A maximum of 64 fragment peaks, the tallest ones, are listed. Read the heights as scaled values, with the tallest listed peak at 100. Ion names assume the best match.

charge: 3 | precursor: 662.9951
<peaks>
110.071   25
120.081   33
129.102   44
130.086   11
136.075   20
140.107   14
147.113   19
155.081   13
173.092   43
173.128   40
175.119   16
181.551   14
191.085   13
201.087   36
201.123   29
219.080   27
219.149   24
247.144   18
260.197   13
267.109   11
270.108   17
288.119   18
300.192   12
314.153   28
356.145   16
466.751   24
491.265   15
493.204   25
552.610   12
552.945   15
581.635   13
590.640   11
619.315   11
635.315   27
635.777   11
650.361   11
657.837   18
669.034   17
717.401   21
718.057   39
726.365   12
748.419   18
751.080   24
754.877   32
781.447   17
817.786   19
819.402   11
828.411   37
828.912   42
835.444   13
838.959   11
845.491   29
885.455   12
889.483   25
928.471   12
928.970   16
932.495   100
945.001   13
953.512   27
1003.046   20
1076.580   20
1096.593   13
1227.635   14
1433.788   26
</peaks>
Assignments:
ion	m/z
y1-H2O	129.102
y16 2+ isotope	828.912
y16 2+	828.411
imm F	120.081
y15 2+	754.877
y8	845.491
b3-H2O	314.153
b2	219.080
imm H	110.071
y1	147.113
y13 2+	657.837
y18 2+ isotope	928.970
y4	491.265
y16 3+ isotope	552.945
y12	1227.635
a2	191.085
y2	260.197
y11	1096.593
y14 2+	726.365
y18 2+	928.471
y16 3+	552.610
y18 3+	619.315
b13 2+	635.777
y1-NH3	130.086
y16-H2O 2+	819.402
Matches:
1) MSIFGHSMGGHGALIC[Carbamidomethyl]ALK	secure, 99%
Modifications: carbamidomethylation on C16 | Formula: C86H139N25O23S3 | Calculated mass: 1985.9638 Da | Observed mass: 1985.963 Da | Residues whose order the peaks leave open: G9-H11, G12-A13, C16-A17

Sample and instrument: The study's record names Escherichia coli and Homo sapiens. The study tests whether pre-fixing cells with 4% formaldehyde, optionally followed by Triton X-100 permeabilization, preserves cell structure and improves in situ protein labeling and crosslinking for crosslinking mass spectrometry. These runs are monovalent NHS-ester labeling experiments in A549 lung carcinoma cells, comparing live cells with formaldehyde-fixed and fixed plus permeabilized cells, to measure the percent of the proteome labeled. The sample: strain: A549; material: cells; treatment: 4% formaldehyde fixation; dose: 1 mM labeling reagent; time: 30 min labeling; medium: Ham's F-12K with 10% FBS. Digested with trypsin. Fragmentation by HCD; spectra measured on Orbitrap Eclipse.